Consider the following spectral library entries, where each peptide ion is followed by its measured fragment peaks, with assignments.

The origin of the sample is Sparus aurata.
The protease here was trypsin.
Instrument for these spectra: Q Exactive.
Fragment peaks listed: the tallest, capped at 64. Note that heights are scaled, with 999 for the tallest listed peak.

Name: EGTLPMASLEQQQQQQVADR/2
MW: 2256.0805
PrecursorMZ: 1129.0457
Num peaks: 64
175.118 360 y1
196.449 132
201.105 77 internal-PM-CO
204.086 96
224.102 89
229.100 80 internal-PM
252.097 143
270.107 274 b3-H2O
282.893 109
288.118 331 b3
290.144 94 y2
300.137 297 internal-PMA
345.161 61
355.197 90
361.181 595 y3
369.158 81
373.207 97
383.191 142 b4-H2O
387.169 128 internal-PMAS
442.008 114
442.035 76
460.250 208 y4
478.728 65
480.245 88 b5-H2O
482.241 126
491.162 63
504.124 64
569.236 76
588.309 252 y5
611.285 163 b6-H2O
620.804 63
629.295 118 b6
682.318 95 b7-H2O
708.378 68
716.366 179 y6
757.352 75
769.355 88 b8-H2O
785.809 150
787.361 81 b8
844.426 208 y7
850.383 80
886.266 72
919.941 107 y16-H2O^2
920.939 146
928.946 549 y16^2
972.481 243 y8
978.035 104
1013.466 83
1100.540 296 y9
1211.574 92 y10-NH3
1228.596 390 y10
1323.622 70
1339.614 92
1357.639 484 y11
1470.725 259 y12
1540.730 102 y13-NH3
1557.757 609 y13
1628.793 312 y14
1759.843 82 y15
1760.833 103 y15 M+1
1768.168 133
1839.859 124 y16-NH3
1856.888 999 y16
2226.385 75
Match confidence: confident, 99%

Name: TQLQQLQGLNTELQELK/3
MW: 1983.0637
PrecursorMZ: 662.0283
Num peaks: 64
137.078 347
143.117 497
147.112 999 y1
155.081 310
159.076 238
159.091 573
169.133 347
171.112 267
173.128 352
175.118 660
187.107 396
195.076 250
197.128 348
199.180 696
201.122 432
212.102 234 b2-H2O
215.138 340
216.097 232
225.123 235
226.117 312
227.174 658
228.133 275
229.117 232
230.113 977 b2
234.144 270
235.107 889
242.149 576
249.122 276
258.107 229
260.196 317 y2
263.101 672
343.196 360 b3
353.180 420
370.207 397 internal-QLQ
371.227 230 y3-H2O
449.239 250
471.254 306 b4
538.776 315
597.280 263
598.282 288
599.317 522 b5
630.379 392 y5
677.360 293
703.352 280
712.396 238 b6
744.343 299
745.349 478
747.403 564
748.398 567
759.424 304 y6
786.389 278
816.377 325
819.406 246
860.471 439 y7
861.403 297
868.435 238
870.447 233
894.466 300
895.465 454
957.487 258 y8-NH3
974.513 658 y8
982.514 858
1058.530 316
1144.615 369 y10
Match confidence: confident, 99%

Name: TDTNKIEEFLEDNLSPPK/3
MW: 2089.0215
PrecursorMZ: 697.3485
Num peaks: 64
147.112 163 y1
157.096 39 internal-SP-CO
159.091 49
169.133 47
171.075 86
173.128 38 internal-LS-CO
175.118 52
183.148 87
185.091 87 internal-SP
185.164 84
187.143 42
189.086 79 a2
197.127 45
200.138 44 internal-NL-CO
201.122 70 internal-LS
204.133 40
211.143 40
212.102 37
213.158 56
215.138 78 internal-IE-CO
216.097 40 internal-TN
217.081 132 b2
226.117 58
226.154 53 y2-H2O
228.133 54 internal-NL
229.117 43
233.164 54
243.132 81 internal-IE
244.164 260 y2
260.195 38
319.159 63
323.206 48 y3-H2O
341.108 43
341.217 999 y3
428.248 185 y4
438.734 42
520.311 89
525.757 45
529.296 55
560.264 44 b5
616.327 56
653.266 54
655.380 57 y6
671.277 96
673.348 77 b6
704.395 61
770.401 176 y7
779.411 42
784.363 62
802.389 80 b7
830.462 38
867.398 40
876.460 159
881.432 54 y8-H2O
882.421 38 y8-NH3
899.442 335 y8
913.419 45 b8-H2O
931.431 216 b8
948.426 40
948.516 54
1012.527 121 y9
1060.483 49 b9-H2O
1078.500 161 b9
1191.581 44 b10
Match confidence: confident, 99%